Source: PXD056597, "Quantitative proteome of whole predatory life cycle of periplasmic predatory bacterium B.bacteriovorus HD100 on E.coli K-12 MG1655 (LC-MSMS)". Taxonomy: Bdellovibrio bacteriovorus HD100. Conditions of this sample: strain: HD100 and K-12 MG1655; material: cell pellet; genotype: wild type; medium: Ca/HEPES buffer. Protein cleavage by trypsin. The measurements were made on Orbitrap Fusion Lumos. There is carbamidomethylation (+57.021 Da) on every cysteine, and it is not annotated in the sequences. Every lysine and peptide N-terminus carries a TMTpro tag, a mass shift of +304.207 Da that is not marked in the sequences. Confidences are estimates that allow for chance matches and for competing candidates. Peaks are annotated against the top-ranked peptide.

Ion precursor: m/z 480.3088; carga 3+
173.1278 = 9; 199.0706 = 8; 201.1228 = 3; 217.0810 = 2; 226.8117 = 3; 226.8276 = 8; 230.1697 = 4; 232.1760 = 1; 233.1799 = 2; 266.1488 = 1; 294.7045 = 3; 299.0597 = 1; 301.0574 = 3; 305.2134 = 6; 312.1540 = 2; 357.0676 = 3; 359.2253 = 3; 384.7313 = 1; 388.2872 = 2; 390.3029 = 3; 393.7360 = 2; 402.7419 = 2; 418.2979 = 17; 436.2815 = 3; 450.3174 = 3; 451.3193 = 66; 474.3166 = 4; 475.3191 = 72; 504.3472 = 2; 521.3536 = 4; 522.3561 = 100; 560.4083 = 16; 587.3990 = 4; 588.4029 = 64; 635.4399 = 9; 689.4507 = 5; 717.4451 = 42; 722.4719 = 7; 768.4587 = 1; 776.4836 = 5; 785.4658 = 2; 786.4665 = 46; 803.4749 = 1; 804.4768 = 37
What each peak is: [(451.3193, "y1"), (522.3561, "y2"), (635.4399, "y3"), (722.4719, "y4"), (418.2979, "b1"), (475.3191, "b2"), (588.4029, "b3"), (717.4451, "b4"), (804.4768, "b5"), (504.3472, "y2-H2O"), (786.4665, "b5-H2O"), (390.3029, "a1"), (560.4083, "a3"), (689.4507, "a4"), (776.4836, "a5"), (173.1278, "internal-SL-CO"), (199.0706, "internal-ES-H2O"), (201.1228, "internal-SL"), (217.0810, "internal-ES"), (305.2134, "cleaved tag")]
Peptide: LGIESLAK
Match probability: 99%
Chemical formula: C53[13C]14H117N11[15N]4O18 | Theoretical neutral mass: 1437.9052 Da | Error: -0.4 ppm | Backbone bonds with an ion: 7 of 7 | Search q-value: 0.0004 | Protein's organism: Bdellovibrio bacteriovorus | Order not shown by the fragments: none